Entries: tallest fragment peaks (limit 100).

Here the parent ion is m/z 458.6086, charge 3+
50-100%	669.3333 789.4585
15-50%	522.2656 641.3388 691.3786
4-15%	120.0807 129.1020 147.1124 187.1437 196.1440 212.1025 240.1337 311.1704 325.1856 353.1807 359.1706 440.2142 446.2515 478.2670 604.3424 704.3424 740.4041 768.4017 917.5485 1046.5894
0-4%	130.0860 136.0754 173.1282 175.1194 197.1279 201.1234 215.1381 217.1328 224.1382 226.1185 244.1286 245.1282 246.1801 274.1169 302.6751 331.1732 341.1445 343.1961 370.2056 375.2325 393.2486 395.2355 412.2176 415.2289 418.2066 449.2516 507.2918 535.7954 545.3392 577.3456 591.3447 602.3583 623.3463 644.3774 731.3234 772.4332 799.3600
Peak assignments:
175.12 y(1)+ +R
375.23 y(3)+ +SL
545.34 y(5)+ +VA
789.46 y(7)+ +PF
395.24 y(7)++
917.55 y(8)+ +K
1046.59 y(9)+ +E
215.14 b(2)+ +LT
772.43 y(7)-NH3+
197.13 b(2)-H2O+
591.34 b(11)-H2O++
187.14 a(2)+
415.23 int(PFVA)
120.08 Imm-F
Suggested sequence: LTLEKPFVASLR (confidence 0.99)
Theoretical neutral mass: 1372.8078 Da
Precursor error: -2.8 ppm
Share of listed intensity explained: 34%
Cleavages seen: 7 of 11
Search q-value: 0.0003
Source protein: MHD domain-containing protein (PPAR00522_LOCUS5628, A0A7S0UU64)
Location: 381-392
Neutral mass: 1372.804 Da
Order not shown by the fragments: L1-T2, P6-F7, V8-A9, S10-L11

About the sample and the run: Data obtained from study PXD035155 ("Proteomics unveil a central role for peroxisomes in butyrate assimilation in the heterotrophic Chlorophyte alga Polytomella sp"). The specimen is from Polytomella sp. SAG 198.80. Recorded for this sample: strain: SAG 198.80; material: cells; medium: HBP medium with butyrate (1 gC/L); time: exponential growth phase. The proteins had been digested by trypsin. Instrument of acquisition: Q Exactive HF.